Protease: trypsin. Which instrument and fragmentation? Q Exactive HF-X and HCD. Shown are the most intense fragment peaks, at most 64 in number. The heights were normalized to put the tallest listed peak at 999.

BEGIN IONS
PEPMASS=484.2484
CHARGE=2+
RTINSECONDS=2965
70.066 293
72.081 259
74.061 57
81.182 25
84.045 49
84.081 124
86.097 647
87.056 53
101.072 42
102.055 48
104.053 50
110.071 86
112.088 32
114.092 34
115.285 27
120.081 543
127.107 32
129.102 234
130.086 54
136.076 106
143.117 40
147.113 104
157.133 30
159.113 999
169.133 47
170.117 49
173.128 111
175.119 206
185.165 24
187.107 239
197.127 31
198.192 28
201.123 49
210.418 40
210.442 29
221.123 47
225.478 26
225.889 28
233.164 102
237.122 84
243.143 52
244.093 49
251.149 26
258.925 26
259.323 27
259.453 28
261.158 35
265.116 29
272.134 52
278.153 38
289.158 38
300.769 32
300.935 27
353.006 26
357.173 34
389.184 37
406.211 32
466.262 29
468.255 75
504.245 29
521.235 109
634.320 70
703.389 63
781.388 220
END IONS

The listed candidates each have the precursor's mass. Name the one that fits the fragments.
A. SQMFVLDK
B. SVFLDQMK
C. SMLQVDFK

Which one? B, SVFLDQMK.

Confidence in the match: almost certain
Fragment annotation: 72.081 imm V; 84.045 imm Q-NH3; 84.081 imm K-NH3; 86.097 imm L/I; 101.072 imm Q; 104.053 imm M; 120.081 imm F; 129.102 y1-H2O; 130.086 y1-NH3; 147.113 y1; 159.113 a2; 187.107 b2; 233.164 internal FL-CO; 244.093 internal DQ; 261.158 internal FL; 278.153 y2; 357.173 internal LDQ; 389.184 y3-NH3; 406.211 y3; 504.245 internal FLDQ; 521.235 y4; 634.320 y5; 781.388 y6